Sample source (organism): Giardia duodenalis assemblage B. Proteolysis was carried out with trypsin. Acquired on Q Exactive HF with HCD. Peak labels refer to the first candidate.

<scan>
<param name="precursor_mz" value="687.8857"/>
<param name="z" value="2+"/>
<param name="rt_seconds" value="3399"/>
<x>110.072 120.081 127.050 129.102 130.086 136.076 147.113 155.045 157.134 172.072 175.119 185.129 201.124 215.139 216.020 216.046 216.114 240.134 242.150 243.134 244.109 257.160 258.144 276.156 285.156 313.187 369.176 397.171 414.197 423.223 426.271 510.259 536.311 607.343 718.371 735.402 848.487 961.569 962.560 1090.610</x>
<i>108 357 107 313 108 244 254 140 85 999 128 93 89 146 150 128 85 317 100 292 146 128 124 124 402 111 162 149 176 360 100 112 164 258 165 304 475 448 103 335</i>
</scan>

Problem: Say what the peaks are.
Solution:
| m/z | ion |
|---|---|
| 147.11 | y1 +K |
| 276.16 | y2 +E |
| 423.22 | y3 +F |
| 536.31 | y4 +L |
| 607.34 | y5 +A |
| 735.40 | y6 +Q |
| 848.49 | y7 +I |
| 961.57 | y8 +L |
| 1090.61 | y9 +E |
| 172.07 | b2 +GN |
| 285.16 | b3 +L |
| 414.20 | b4 +E |
| 129.10 | y1-18 |
| 130.09 | y1-17 |
| 258.14 | y2-18 |
| 718.37 | y6-17 |
| 155.05 | b2-17 |
| 397.17 | b4-17 |
| 510.26 | b5-17 |
| 257.16 | a3 |
| 157.13 | AL-28 internal |
| 185.13 | AL internal |
| 215.14 | LE-28 internal |
| 242.15 | IQ internal |
| 243.13 | LE internal |
| 313.19 | IQA internal |
| 426.27 | LIQA internal |
| 120.08 | imm F |

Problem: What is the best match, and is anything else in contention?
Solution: GNLELIQALFEK - very strong